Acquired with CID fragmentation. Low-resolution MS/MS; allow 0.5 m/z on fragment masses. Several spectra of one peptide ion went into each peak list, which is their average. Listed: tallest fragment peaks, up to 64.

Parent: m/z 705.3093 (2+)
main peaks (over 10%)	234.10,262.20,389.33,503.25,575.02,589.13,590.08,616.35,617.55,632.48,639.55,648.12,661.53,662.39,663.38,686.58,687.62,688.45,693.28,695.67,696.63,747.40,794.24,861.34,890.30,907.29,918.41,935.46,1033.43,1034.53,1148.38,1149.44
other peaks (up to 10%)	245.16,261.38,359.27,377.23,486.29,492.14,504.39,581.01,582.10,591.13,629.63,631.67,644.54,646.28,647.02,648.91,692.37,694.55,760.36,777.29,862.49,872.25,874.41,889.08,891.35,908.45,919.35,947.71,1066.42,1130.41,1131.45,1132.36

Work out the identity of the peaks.
389.33 y3
503.25 y4
616.35 y5
747.40 y6
861.34 y7
918.41 y8
1033.43 y9
1148.38 y10
575.02 y10++
262.20 b2
377.23 b3
492.14 b4
794.24 b7
907.29 b8
486.29 y4-NH3
1130.41 y10-H2O
245.16 b2-NH3
359.27 b3-H2O
646.28 b6-NH3
777.29 b7-NH3
890.30 b8-NH3
1132.36 b10-NH3
234.10 a2
1131.45 b10-H2O or y10-NH3
696.63 prec-H2O++
504.39 y4 iso1
862.49 y7 iso1
891.35 b8-NH3 iso1
908.45 b8 iso1
919.35 y8 iso1
1034.53 y9 iso1

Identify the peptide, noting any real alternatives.
NFDDGNMLNQNK
Confidence in the match: 99%